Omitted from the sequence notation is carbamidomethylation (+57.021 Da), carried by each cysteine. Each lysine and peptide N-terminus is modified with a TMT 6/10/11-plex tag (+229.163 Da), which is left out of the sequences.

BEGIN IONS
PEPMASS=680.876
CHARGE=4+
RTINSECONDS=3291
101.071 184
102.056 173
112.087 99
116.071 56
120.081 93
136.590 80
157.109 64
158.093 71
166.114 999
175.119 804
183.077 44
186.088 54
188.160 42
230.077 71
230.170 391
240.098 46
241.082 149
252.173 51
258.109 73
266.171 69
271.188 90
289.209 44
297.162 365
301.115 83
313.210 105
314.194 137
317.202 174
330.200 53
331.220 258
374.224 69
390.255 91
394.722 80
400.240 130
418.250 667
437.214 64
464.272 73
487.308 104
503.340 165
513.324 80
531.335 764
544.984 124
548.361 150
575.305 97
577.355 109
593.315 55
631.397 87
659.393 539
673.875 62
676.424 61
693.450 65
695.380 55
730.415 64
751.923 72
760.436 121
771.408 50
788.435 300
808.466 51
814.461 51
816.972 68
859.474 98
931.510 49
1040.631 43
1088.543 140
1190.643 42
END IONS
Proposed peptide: STLQEANDILNNLKDFDRR (99%)
Molecular formula: C111[13C]8H196N32[15N]2O38; Theoretical neutral mass: 2719.4659 Da; Organism: Mus musculus; Observed mass: 2719.475 Da; Order not shown by the fragments: N7-D8, L10-D15, F16-D17
Fragment ions:
| m/z | ion |
|---|---|
| 175.119 | y1 |
| 331.220 | y2 |
| 166.114 | y2(2+) |
| 593.315 | y4 |
| 297.162 | y4(2+) |
| 760.436 | y10(2+) |
| 816.972 | y11(2+) |
| 544.984 | y11(3+) |
| 931.510 | y13(2+) |
| 317.202 | b1 |
| 418.250 | b2 |
| 531.335 | b3 |
| 659.393 | b4 |
| 788.435 | b5 |
| 859.474 | b6 |
| 1088.543 | b8 |
| 157.109 | y1-H2O |
| 158.093 | y1-NH3 |
| 313.210 | y2-H2O |
| 314.194 | y2-NH3 |
| 575.305 | y4-H2O |
| 695.380 | y9-NH3(2+) |
| 751.923 | y10-NH3(2+) |
| 808.466 | y11-NH3(2+) |
| 400.240 | b2-H2O |
| 513.324 | b3-H2O |
| 771.408 | b5-NH3 |
| 289.209 | a1 |
| 390.255 | a2 |
| 503.340 | a3 |
| 631.397 | a4 |
| 186.088 | internal AN |
| 230.077 | internal ND |
| 240.098 | internal QE-H2O |
| 258.109 | internal QE |
| 301.115 | internal AND |
| 101.071 | immonium Q |
| 102.056 | immonium E |
| 112.087 | immonium R-NH3 |
| 120.081 | immonium F |
| 230.170 | whole tag |

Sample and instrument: The sample comes from Mus musculus. Sample details: strain: C57BL/6 background; material: tibialis anterior muscle; health: mixed: healthy and Duchenne muscular dystrophy models; time: 16 weeks of age; multiplexed genotypes: wild type, mdx, mdx52 (3 mice each); fraction: IEF fraction 62. The digestion used trypsin. These are HCD spectra acquired on Q Exactive.